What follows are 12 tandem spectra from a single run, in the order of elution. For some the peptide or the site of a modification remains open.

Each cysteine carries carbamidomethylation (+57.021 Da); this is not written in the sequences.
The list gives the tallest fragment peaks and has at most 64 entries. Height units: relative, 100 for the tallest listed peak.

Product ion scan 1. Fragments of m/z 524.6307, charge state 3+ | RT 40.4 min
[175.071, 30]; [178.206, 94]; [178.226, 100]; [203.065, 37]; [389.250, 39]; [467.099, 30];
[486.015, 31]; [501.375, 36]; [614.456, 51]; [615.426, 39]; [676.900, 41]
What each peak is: y4 501.375, y5 +L 614.456, b2 +SD 203.065, y10-17^2+ 676.900, a2 175.071
Best match: SDQK[+114.0429]QEQLLLKK
How sure: 0.50
Could also be: SDQKQEQLLLK[+114.0429]K - 0.30; SDQKQEQLLLKK[+114.0429] - 0.05
Too few site-determining ions to place the modification firmly.
Protein: Signal transducer and activator of transcription 1-alpha/beta (STAT1, P42224) | Protein's organism: Homo sapiens

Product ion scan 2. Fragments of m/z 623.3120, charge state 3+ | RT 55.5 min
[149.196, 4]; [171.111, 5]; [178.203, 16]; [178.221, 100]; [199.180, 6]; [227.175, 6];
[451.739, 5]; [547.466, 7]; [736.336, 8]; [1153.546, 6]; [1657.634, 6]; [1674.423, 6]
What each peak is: y10 1153.546, y13^2+ +TGC 736.336, b2 +AV 171.111
Best match: AVLITGCDSGFGK[+114.0429]ETAK
How sure: 0.55

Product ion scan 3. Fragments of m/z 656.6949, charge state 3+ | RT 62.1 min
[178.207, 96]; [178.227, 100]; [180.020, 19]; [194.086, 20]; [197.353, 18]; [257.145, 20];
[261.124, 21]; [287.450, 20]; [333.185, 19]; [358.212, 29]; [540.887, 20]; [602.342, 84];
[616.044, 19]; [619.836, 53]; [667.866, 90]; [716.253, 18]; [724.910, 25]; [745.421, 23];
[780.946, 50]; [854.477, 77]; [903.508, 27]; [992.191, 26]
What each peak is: y6 745.421, y11^2+ 667.866, y13^2+ +IL 780.946, y14^2+ +F 854.477, y15^3+ +P 602.342, b2 +YP 261.124, internal PFI 358.212
Best match: YPFILPHQQVDK[+114.0429]GAIK
How sure: 0.75
Could also be: YPFILPHQQVDKGAIK[+114.0429] - 0.15
Too few site-determining ions to place the modification firmly.

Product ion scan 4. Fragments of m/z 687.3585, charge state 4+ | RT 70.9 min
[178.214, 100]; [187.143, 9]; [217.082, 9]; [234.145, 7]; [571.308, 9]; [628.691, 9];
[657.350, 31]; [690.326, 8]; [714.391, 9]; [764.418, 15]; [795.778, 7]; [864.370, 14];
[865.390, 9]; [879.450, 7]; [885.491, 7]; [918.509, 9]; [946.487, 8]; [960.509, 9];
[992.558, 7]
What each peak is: y2 +SK 234.145, y8 879.450, y9 +L 992.558, y12^2+ +PSH 657.350, y14^2+ +TL 764.418, y15^2+ +K[+114.0429] 885.491, b2 +TD 217.082, b7 864.370
Best match: TDFKEQDIK[+114.0429]TLPSHLCTSALLSK
How sure: 0.85
Chemical formula: C119H196N32O40S | Calculated mass: 2745.4007 Da | Intensity explained: 34% | Bonds covered: 8 of 22 | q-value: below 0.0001 | Protein: E3 ubiquitin-protein ligase listerin (LTN1, O94822) | Protein's organism: Homo sapiens | Residues the ladder does not order: T1-D2, F3-D7, T10-L11, P12-H14, C16-L21, S22-K23

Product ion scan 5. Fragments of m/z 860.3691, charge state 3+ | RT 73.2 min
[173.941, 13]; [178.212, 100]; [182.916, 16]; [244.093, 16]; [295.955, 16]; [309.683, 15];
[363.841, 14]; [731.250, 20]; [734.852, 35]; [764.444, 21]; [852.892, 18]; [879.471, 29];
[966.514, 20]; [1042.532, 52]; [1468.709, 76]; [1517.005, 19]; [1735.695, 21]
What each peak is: y5 764.444, y6 +D 879.471, y7 +Y 1042.532, y11 1468.709, y11^2+ 734.852, b2 +DQ 244.093
Best match: DQEEEMDYAPDDVYDYK[+114.0429]IAR
How sure: 0.90
Chemical formula: C110H159N27O43S | Calculated mass: 2578.0806 Da | Intensity explained: 45% | Bonds covered: 5 of 19 | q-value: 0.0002 | Protein: RNA polymerase II-associated factor 1 homolog (PAF1, Q8N7H5) | Protein's organism: Homo sapiens | Residues the ladder does not order: D1-Q2, E3-A9, P10-V13, Y16-R20

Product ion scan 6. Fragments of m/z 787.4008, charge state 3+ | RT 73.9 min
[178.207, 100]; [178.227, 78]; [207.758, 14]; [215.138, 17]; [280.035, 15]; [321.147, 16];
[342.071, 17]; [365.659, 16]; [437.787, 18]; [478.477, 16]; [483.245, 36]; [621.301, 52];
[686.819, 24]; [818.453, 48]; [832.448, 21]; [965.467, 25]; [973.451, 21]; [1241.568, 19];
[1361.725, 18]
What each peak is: y6 818.453, b8 965.467, b8^2+ 483.245, b10 +FE 1241.568, b10^2+ 621.301, b11^2+ +M 686.819, b7-18 832.448
Best match: RVHVTQEDFEMAVAK[+114.0429]VMQK
How sure: 0.55
Could also be: RVHVTQEDFEMAVAKVMQK[+114.0429] - 0.05
Too few site-determining ions to place the modification firmly.

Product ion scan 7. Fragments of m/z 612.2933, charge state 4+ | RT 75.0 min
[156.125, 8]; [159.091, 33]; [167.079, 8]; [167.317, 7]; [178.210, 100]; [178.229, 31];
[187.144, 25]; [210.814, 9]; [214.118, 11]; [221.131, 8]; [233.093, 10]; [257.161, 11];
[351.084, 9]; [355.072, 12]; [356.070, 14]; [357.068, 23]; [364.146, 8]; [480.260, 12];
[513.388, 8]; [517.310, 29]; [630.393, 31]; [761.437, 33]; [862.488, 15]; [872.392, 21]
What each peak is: y3 +K[+114.0429]QK 517.310, y4 +L 630.393, y5 +M 761.437, y6 +T 862.488, b7 872.392, y2-18 257.161, a2 187.144, Imm-W 159.091
Best match: TLNHQYDYTFDWTMLK[+114.0429]QK
How sure: 0.90
Chemical formula: C111H160N28O33S | Calculated mass: 2445.1423 Da | Intensity explained: 42% | Bonds covered: 5 of 17 | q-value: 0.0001 | Residues the ladder does not order: T1-D7, Y8-W12, K16-K18

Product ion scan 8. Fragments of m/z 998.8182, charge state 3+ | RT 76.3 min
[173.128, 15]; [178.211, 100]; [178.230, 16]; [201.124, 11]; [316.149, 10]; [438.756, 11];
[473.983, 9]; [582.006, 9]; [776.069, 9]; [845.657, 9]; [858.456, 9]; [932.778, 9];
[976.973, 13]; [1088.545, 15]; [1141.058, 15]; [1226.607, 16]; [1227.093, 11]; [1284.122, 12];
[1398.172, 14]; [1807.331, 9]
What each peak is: y7 858.456, y19^2+ 1141.058, b2 +SL 201.124, b3 +D 316.149, y18-18^2+ 1088.545, a2 173.128
Best match: SLDLDGLSK[+114.0429]SSQGSEFLEEPDKLEEK
How sure: 0.60

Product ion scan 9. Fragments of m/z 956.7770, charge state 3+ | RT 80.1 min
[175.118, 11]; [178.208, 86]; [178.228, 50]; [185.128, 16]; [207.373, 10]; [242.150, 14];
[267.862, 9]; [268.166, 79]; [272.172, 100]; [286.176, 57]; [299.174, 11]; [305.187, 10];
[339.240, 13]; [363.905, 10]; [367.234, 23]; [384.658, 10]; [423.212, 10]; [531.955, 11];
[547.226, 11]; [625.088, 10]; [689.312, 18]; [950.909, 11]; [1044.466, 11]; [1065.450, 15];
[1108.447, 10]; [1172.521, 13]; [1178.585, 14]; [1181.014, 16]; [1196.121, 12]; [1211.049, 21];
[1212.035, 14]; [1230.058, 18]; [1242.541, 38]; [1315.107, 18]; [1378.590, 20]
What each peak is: y1 +R 175.118, y2 +P 272.172, y4 +CD 547.226, y6 +AA 689.312, y11 1378.590, y20^2+ 1242.541, b2 +AL 185.128, b3 +T 286.176, b3-18 268.166, b4-18 367.234
Best match: ALTVPELTQQM[+15.9949]FDAK[+114.0429]NMMAACDPR
How sure: 0.35
Could also be: ALTVPELTQQMFDAK[+114.0429]NM[+15.9949]MAACDPR - 0.25; ALTVPELTQQMFDAK[+114.0429]NMM[+15.9949]AACDPR - 0.25
Too few site-determining ions to place the modification firmly.

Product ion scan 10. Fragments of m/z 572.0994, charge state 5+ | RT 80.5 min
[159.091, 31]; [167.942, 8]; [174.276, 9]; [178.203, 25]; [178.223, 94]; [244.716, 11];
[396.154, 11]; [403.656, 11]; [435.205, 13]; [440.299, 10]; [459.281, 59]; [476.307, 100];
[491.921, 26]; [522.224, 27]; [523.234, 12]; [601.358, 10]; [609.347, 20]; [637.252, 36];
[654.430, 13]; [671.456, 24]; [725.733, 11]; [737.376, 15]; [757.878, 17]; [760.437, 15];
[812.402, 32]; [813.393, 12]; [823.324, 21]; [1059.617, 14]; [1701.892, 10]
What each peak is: y4 522.224, y5 +D 637.252, y6 +W 823.324, b4 440.299, b6 +TL 654.430, y6-17^2+ 403.656, Imm-W 159.091
Best match: RGILTLK[+114.0429]YPIEHGIITNWDDMEK
How sure: 0.90
Chemical formula: C128H202N34O38S | Calculated mass: 2855.4640 Da | Intensity explained: 21% | Bonds covered: 5 of 22 | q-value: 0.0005 | Residues the ladder does not order: R1-L4, T5-L6, K7-N17, D20-K23

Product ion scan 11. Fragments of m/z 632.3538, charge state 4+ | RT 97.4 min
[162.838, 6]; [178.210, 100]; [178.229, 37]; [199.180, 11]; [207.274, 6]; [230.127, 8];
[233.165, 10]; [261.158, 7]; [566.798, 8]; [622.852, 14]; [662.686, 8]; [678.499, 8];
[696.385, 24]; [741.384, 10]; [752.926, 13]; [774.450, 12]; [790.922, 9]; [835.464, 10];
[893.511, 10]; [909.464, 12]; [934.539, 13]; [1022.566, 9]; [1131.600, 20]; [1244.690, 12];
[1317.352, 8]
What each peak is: y7 774.450, y10 +DEI 1131.600, y11 +I 1244.690, y11^2+ 622.852, y12^2+ +F 696.385, y13^2+ +I 752.926, y16^2+ +PAI 893.511, b6 741.384, b9 +PAI 1022.566
Best match: LAK[+114.0429]ENAPAIIFIDEIDAIATKR
How sure: 0.90
Chemical formula: C113H188N30O35 | Calculated mass: 2525.3853 Da | Intensity explained: 32% | Bonds covered: 6 of 21 | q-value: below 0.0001 | Protein: 26S proteasome regulatory subunit 6B (PSMC4, P43686) | Protein's organism: Homo sapiens | Residues the ladder does not order: L1-A6, P7-I9, D13-I15, D16-R22

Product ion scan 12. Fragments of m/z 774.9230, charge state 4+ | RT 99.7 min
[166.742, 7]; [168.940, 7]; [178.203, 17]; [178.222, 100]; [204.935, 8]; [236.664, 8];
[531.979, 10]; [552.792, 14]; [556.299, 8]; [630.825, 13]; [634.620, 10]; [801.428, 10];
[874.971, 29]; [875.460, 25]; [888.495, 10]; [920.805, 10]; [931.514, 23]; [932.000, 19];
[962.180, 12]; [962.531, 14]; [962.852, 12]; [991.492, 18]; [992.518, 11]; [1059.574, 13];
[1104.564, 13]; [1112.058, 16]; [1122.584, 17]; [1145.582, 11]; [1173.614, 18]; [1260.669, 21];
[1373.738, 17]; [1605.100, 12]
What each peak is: y7 931.514, y8 +Q 1059.574, y9 +N 1173.614, y10 +S 1260.669, y10^2+ 630.825, y11 +L 1373.738, y13^2+ +DI 801.428, y14^2+ +F 874.971, b13 1122.584, b20^2+ 962.531, b12-18 991.492, b13-18 1104.564, b13-18^2+ 552.792
Best match: GGVSVAGHSLGSLILFDILSNQK[+114.0429]DLNLSK
How sure: 0.90
Chemical formula: C136H226N38O44 | Calculated mass: 3095.6615 Da | Intensity explained: 41% | Bonds covered: 8 of 28 | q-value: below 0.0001 | Protein: SEC23-interacting protein (SEC23IP, Q9Y6Y8) | Protein's organism: Homo sapiens | Residues the ladder does not order: G1-L13, D17-I18, K23-K29

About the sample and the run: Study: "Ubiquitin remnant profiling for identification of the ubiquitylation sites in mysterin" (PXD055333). The sample derives from Homo sapiens. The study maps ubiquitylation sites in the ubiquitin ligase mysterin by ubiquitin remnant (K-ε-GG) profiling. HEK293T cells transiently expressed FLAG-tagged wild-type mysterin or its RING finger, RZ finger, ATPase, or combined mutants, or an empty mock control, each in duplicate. The protease here was trypsin. Instrument: Orbitrap Fusion Lumos, HCD.